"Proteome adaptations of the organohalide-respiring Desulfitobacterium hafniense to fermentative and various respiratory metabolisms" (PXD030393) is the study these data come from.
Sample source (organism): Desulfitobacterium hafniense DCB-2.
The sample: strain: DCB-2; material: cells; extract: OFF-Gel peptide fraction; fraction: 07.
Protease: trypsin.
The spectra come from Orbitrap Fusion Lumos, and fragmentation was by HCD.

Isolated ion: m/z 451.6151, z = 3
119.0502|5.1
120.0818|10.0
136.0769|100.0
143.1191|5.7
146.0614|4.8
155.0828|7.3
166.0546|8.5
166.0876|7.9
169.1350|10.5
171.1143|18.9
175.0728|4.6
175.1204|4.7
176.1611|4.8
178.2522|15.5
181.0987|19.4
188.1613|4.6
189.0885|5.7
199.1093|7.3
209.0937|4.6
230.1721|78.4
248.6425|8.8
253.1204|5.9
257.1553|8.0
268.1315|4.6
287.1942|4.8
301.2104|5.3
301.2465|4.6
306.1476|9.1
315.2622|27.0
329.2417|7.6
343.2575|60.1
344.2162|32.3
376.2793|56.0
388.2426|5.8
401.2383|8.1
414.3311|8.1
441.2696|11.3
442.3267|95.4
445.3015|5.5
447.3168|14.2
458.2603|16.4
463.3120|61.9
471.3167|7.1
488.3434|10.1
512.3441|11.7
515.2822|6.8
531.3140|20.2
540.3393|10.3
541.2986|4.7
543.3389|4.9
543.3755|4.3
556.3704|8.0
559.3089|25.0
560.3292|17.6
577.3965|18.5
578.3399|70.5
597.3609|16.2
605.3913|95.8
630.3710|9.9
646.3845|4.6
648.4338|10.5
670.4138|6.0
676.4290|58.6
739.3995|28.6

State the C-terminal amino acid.
Lysine [K].

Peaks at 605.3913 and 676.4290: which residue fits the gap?
For a gap of 71.0377, the match is alanine (A), with residue mass 71.0371.

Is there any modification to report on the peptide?
Affirmative: a TMT 6/10/11-plex tag on the N-terminus and a TMT 6/10/11-plex tag on K8.

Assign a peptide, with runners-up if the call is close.
(+229.16)-IVYAVDSK(+229.16) (near certain)

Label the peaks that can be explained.
  376.2793 y1
  463.3120 y2
  578.3399 y3
  343.2575 b1
  442.3267 b2
  605.3913 b3
  676.4290 b4
  445.3015 y2-H2O
  560.3292 y3-H2O
  315.2622 a1
  414.3311 a2
  577.3965 a3
  648.4338 a4
  143.1191 internal-AV-CO
  171.1143 internal-AV
  136.0769 Imm-Y
  230.1721 cleaved tag